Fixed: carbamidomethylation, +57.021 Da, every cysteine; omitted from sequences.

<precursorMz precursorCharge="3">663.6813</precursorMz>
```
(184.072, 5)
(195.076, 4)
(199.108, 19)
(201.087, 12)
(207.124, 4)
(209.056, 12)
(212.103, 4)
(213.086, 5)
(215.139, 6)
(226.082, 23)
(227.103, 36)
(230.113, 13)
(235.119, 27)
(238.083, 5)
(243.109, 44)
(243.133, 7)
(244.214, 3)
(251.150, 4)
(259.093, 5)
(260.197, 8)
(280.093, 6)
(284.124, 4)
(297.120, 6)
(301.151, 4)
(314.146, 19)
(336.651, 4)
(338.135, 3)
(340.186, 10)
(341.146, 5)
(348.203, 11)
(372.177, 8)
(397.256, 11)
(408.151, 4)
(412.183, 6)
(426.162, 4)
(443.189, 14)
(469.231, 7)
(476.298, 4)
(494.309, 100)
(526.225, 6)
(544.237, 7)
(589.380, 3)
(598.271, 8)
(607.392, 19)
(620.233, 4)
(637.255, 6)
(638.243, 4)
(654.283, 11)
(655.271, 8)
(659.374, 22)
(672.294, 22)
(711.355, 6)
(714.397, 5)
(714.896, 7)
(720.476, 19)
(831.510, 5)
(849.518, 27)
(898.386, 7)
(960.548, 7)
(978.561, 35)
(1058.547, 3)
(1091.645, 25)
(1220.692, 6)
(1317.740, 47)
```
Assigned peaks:
  260.197 y2+ +IK
  397.256 y3+ +H
  494.309 y4+ +P
  607.392 y5+ +L
  720.476 y6+ +L
  849.518 y7+ +E
  978.561 y8+ +E
  1091.645 y9+ +L
  1220.692 y10+ +E
  1317.740 y11+ +P
  659.374 y11++
  243.109 b2+ +NQ
  314.146 b3+ +A
  443.189 b4+ +E
  544.237 b5+ +T
  672.294 b6+ +Q
  898.386 b8+ +PE
  476.298 y4-H2O+
  831.510 y7-H2O+
  960.548 y8-H2O+
  714.397 y12-H2O++
  714.896 y12-NH3++
  226.082 b2-NH3+
  297.120 b3-NH3+
  426.162 b4-NH3+
  526.225 b5-H2O+
  654.283 b6-H2O+
  655.271 b6-NH3+
  199.108 int. PE-CO
  201.087 int. AE
  207.124 int. PH-CO
  212.103 int. TQ-H2O
  215.139 int. EL-CO
  227.103 int. PE
  230.113 int. TQ
  235.119 int. PH
  243.133 int. EL
  251.150 int. HI
  259.093 int. EE
  340.186 int. PEL
  348.203 int. LPH
  372.177 int. ELE
  469.231 int. PELE
  598.271 int. PELEE
  711.355 int. PELEEL
Proposed sequence: NQAETQPELEELLPHIK
Confidence: confident, 99%
Other possibilities: none
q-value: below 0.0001 | Residues whose order the peaks leave open: N1-Q2, I16-K17

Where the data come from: The material is from Entamoeba histolytica HM-1:IMSS. Conditions of this sample: strain: HM-1:IMSS; material: trophozoites; genotype: HA-EhRacM overexpression; treatment: DSP crosslinking; medium: BIS medium; extract: anti-HA co-immunoprecipitation eluate. For digestion, trypsin was used. Acquisition instrument: Orbitrap Fusion Lumos.